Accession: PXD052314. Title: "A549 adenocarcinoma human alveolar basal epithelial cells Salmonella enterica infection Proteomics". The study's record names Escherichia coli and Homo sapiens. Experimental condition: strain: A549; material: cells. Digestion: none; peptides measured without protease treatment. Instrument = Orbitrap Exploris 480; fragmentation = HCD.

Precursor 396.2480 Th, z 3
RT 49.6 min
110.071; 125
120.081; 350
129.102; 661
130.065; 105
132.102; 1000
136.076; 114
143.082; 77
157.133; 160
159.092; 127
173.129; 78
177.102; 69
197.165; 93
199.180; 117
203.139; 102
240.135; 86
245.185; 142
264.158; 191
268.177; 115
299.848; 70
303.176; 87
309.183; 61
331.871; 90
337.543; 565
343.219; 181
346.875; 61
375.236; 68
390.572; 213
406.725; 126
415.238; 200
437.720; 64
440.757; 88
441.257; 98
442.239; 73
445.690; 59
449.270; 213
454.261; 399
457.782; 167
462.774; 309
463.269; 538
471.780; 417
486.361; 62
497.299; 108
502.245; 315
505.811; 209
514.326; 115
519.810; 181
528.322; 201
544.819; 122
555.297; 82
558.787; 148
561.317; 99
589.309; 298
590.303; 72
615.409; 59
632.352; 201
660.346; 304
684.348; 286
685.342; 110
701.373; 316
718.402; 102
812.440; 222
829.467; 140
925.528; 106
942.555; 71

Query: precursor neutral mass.
Neutral mass: 1185.722 Da; formula: (m/z − 1.00728) × 3.

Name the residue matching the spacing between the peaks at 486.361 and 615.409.
The gap is 129.048, which matches glutamate (E), residue mass 129.043.

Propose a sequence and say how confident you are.
KRTWEKLLL, 0.98

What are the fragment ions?
132.102 [y1] | 245.185 [y2] | 486.361 [y4] | 615.409 [y5] | 701.373 [b5] | 829.467 [b6] | 415.238 [b6(2+)] | 942.555 [b7] | 471.780 [b7(2+)] | 528.322 [b8(2+)] | 268.177 [b2-NH3] | 684.348 [b5-NH3] | 812.440 [b6-NH3] | 406.725 [b6-NH3(2+)] | 925.528 [b7-NH3] | 462.774 [b7-H2O(2+)] | 463.269 [b7-NH3(2+)] | 519.810 [b8-NH3(2+)] | 390.572 [p-NH3(3+)] | 159.092 [W immonium]

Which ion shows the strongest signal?
The ion y1 gives the peak at m/z 132.102; it corresponds to the last residue (L), charge 1+.

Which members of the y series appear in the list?
y1, y2, y4 and y5.

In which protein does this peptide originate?
Small ribosomal subunit protein uS2B (RPSA2, A0A8I5KQE6, Homo sapiens), residues 52 to 60; it is shared, with other genes numbering 1.